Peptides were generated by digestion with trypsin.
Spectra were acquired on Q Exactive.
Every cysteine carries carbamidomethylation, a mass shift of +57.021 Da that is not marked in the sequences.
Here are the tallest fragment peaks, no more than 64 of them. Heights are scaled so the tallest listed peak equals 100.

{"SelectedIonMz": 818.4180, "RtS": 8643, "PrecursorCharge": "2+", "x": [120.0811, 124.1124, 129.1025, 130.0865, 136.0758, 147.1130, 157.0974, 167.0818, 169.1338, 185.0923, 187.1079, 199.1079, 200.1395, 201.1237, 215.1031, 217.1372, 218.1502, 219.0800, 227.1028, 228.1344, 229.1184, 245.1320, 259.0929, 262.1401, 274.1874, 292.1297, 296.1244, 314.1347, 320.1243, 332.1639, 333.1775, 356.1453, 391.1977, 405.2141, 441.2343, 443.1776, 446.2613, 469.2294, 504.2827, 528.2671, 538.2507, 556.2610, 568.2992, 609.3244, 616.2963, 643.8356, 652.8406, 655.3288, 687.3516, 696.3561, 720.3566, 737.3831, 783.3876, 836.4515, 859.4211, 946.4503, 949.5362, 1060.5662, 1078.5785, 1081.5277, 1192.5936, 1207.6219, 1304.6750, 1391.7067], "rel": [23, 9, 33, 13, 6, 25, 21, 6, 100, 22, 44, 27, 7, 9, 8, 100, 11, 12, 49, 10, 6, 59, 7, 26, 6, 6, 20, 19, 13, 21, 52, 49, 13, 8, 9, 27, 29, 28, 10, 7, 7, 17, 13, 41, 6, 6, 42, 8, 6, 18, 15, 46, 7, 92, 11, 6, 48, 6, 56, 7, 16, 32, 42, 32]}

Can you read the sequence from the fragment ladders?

The precursor ion (m/z 818.4180, charge 2+) has a neutral mass of 1634.821 Da.

y series from the C-terminal end, starting value H2O + H+ (19.018):
y1 147.1130: +128.0952 = K
y2 262.1401: +115.0271 = D
y3 333.1775: +71.0374 = A
y4 446.2613: +113.0838 = L/I
y5 609.3244: +163.0631 = Y
y6 737.3831: +128.0587 = Q
y7 836.4515: +99.0684 = V
y8 949.5362: +113.0847 = L/I
y9 1078.5785: +129.0423 = E
y10 1207.6219: +129.0434 = E
y11 1304.6750: +97.0531 = P
y12 1391.7067: +87.0317 = S
Intact peptide (MH+) less the final y ion: 244.12 = a gap, perhaps F + P, or L/I + M

The b ions, taken from the N-terminus, build up from a proton (1.007):
b2 245.1320: +244.1247 = a gap, perhaps F + P, or L/I + M
b3 332.1639: +87.0319 = S

These singly charged ions give only part of the sequence: [gap 244.1247]SPEELVQYLADK. Each L may be isoleucine.

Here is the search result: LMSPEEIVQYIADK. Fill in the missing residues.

- LM: calculated 244.125, observed 244.1247
Its calculated mass is 1634.823 Da, and the precursor gives 1634.821.

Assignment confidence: very strong
Fragment assignments:
a2 217.1372
y7 836.4515
b2 245.1320
y9 1078.5785
y3 333.1775
internal-PEE 356.1453
internal-PE 227.1028
y8 949.5362
y6 737.3831
y11 1304.6750
y11²⁺ 652.8406
y5 609.3244
y1-H2O 129.1025
y10 1207.6219
y12 1391.7067
y4 446.2613
internal-PEEI 469.2294
internal-PE-CO 199.1079
internal-SPEE 443.1776
y2 262.1401
y1 147.1130
internal-SP 185.0923
internal-SP-CO 157.0974
b3 332.1639
internal-SPE-H2O 296.1244
internal-SPE 314.1347
y12²⁺ 696.3561
y6-NH3 720.3566
y1-NH3 130.0865
internal-PEEIV 568.2992
internal-VQY 391.1977
internal-MS 219.0800
internal-VQ 228.1344
internal-IVQY 504.2827
internal-QYI 405.2141
internal-EE 259.0929
internal-VQ-CO 200.1395
imm(Y) 136.0758
internal-SP-H2O 167.0818
internal-QY 292.1297
y9-H2O 1060.5662
y12-H2O²⁺ 687.3516
y11-H2O²⁺ 643.8356